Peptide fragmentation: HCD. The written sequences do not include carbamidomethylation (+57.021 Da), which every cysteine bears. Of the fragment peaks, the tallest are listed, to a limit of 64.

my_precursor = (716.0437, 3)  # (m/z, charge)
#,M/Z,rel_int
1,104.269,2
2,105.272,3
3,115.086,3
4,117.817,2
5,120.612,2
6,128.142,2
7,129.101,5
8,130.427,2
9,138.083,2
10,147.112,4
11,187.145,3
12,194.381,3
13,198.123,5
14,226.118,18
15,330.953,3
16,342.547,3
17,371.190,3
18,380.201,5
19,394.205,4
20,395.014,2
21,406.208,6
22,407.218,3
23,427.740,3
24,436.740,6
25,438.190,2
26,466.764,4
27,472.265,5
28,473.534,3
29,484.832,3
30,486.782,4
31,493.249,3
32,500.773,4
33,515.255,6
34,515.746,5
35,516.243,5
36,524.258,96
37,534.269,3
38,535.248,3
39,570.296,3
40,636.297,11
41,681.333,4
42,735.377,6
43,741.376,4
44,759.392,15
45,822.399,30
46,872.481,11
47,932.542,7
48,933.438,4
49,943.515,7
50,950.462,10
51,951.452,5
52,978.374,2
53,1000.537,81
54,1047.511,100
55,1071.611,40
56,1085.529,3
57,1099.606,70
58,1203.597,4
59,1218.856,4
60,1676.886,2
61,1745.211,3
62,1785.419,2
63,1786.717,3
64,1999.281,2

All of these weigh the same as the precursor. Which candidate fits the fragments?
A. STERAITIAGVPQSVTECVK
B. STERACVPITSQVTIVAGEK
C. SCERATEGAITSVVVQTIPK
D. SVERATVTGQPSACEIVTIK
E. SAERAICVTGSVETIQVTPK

A fits best.

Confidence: firm, 99%
Ions assigned: 129.101 -> y1-H2O+, 147.112 -> y1+, 198.123 -> internal PQ-CO, 226.118 -> internal PQ, 380.201 -> b7++, 406.208 -> y3+, 427.740 -> b8-H2O++, 436.740 -> b8++, 472.265 -> b9++, 500.773 -> b10++, 515.255 -> y9-H2O++, 515.746 -> y9-NH3++, 516.243 -> y9-NH3++ isotope, 524.258 -> y9++, 535.248 -> y4+, 636.297 -> y5+, 735.377 -> y6+, 741.376 -> b7-H2O+, 759.392 -> b7+, 822.399 -> y7+, 872.481 -> b8+, 933.438 -> y8-NH3+, 943.515 -> b9+, 950.462 -> y8+, 1000.537 -> b10+, 1047.511 -> y9+, 1071.611 -> a11+, 1099.606 -> b11+, 1203.597 -> y11+